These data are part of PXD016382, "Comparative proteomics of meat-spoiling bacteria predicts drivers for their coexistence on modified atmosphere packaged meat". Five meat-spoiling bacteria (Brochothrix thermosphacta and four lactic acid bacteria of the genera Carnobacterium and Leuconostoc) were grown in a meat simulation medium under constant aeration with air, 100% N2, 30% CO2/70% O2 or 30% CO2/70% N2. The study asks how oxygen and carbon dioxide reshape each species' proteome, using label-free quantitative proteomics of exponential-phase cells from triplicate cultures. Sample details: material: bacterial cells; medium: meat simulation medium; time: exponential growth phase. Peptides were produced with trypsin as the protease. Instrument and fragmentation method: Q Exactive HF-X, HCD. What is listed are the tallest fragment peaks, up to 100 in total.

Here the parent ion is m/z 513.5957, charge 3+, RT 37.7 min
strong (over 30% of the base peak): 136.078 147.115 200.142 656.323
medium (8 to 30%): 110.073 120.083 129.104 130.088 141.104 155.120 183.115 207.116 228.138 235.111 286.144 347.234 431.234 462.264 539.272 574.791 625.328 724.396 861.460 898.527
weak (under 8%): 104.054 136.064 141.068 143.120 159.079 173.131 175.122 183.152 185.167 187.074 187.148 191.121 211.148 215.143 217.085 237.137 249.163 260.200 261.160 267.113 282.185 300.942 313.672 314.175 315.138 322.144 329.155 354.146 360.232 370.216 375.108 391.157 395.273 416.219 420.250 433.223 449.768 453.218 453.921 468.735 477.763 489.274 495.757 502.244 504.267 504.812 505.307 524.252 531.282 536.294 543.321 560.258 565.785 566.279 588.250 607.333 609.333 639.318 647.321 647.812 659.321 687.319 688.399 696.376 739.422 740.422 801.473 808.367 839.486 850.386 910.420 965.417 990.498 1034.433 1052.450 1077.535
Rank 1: NIYASEHVYN(+0.98)SIK
Posterior probability: 0.99
Competing matches: none
PTMs: deamidation on N10
Molecular formula: C69H103N17O23
Calculated mass: 1537.7413 Da
Precursor mass error: +15.6 ppm
Intensity explained: 61%
Source protein: Acetaldehyde dehydrogenase (BTBSAS_20015, A0A1D2LUF8)
Position in protein: 71-83
Species: Brochothrix thermosphacta
Order taken from the database: N1-I2
Interpreted peaks: 200.142 is a2, 656.323 is y11²⁺, 136.078 is immonium Y, 147.115 is y1, 129.104 is y1-H2O, 574.791 is y10²⁺, 539.272 is y9²⁺, 625.328 is y5, 130.088 is y1-NH3, 110.073 is immonium H, 228.138 is b2, 347.234 is y3, 207.116 is int(YA-CO), 724.396 is y6, 431.234 is y7²⁺, 462.264 is y4, 861.460 is y7, 235.111 is int(YA), 1077.535 is y9, 260.200 is y2, 217.085 is int(SE), 237.137 is int(HV), 141.068 is int(AS-H2O), 354.146 is int(SEH), 647.321 is y11-H2O²⁺, 565.785 is y10-H2O²⁺, 647.812 is y11-NH3²⁺, 566.279 is y10-NH3²⁺, 159.079 is int(AS), 453.218 is int(SEHV), 267.113 is int(EH), 990.498 is y8, 322.144 is int(YAS), 495.757 is y8²⁺